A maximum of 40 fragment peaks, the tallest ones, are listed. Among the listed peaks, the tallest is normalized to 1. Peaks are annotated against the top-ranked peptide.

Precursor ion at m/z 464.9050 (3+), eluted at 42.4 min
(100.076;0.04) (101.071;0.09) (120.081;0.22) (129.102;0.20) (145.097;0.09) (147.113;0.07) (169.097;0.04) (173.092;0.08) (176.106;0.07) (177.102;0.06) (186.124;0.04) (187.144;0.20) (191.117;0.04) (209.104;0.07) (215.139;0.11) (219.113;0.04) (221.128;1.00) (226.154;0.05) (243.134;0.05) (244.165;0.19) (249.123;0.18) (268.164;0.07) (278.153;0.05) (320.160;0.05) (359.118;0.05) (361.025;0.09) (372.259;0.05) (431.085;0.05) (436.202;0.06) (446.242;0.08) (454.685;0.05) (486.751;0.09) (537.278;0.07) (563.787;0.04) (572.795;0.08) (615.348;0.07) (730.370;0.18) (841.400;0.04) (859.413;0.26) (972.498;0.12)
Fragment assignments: y1 +K 147.113, y2 +P 244.165, y3 +K 372.259, y5 +NE 615.348, y6 +D 730.370, y7 +E 859.413, y8 +L 972.498, y8(2+) 486.751, y9(2+) +T 537.278, y10(2+) +A 572.795, b2 +TF 249.123, b3 +A 320.160, y1-H2O 129.102, y2-H2O 226.154, y7-H2O 841.400, y10-H2O(2+) 563.787, a2 221.128, int. AT-CO 145.097, int. AT 173.092, int. TL-CO 187.144, int. FA-CO 191.117, int. TL 215.139, int. FA 219.113, int. LE 243.134, int. EDN 359.118, imm F 120.081
Best hit: TFATLEDNEKPK - 99%
Formula: C61H97N15O22
Mass error: -0.1 ppm
Backbone bonds with an ion: 9 of 11
Protein match: Leucine--tRNA ligase (leuS, A0ABM5M0D6)
Protein positions: 21-32
Measured neutral mass: 1391.693 Da

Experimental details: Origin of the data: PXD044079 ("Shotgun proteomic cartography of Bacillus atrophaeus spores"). Biological source: Bacillus atrophaeus ATCC 9372. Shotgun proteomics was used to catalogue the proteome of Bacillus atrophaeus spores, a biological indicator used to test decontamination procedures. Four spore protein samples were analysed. Recorded for this sample: strain: ATCC 9372; material: spores; extract: SDS-PAGE single band, trypsin digest. Enzyme: trypsin. The peptides were measured on Q Exactive HF.